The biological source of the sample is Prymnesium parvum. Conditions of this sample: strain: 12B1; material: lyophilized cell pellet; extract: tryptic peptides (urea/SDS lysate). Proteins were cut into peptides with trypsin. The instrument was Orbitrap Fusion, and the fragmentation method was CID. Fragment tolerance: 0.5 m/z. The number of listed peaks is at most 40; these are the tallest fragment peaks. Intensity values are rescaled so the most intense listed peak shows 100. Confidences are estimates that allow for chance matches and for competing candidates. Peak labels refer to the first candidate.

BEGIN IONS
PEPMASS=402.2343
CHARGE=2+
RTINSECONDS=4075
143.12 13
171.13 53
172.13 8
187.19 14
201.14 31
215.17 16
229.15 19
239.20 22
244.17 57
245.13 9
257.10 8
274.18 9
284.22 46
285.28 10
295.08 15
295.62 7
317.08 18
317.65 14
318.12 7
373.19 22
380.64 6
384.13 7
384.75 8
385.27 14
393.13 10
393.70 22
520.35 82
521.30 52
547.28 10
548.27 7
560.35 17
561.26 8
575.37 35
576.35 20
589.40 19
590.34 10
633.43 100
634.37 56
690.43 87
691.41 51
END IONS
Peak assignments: 143.12 a2 | 171.13 b2 | 244.17 y2 | 284.22 b3 | 373.19 y3 | 393.13 precursor-H2O(2+) | 520.35 y4 | 560.35 b5 | 561.26 b5 isotope | 633.43 y5 | 690.43 y6 | 691.41 y6 isotope
Candidates, best first: {"LGLFEPK": "secure, 99%"}
Mods: none
Formula: C39H62N8O10
Calculated monoisotopic mass: 802.4589 Da
Precursor mass error: -6.0 ppm
Bond coverage: 5 of 6
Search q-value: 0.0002
Protein match: Fibronectin type III-like domain-containing protein (AB1Y20_017613, A0AB34JNX6)
Protein positions: 354-360
Taxon: Prymnesium parvum
Neutral mass: 802.454 Da
Residues whose order the peaks leave open: P6-K7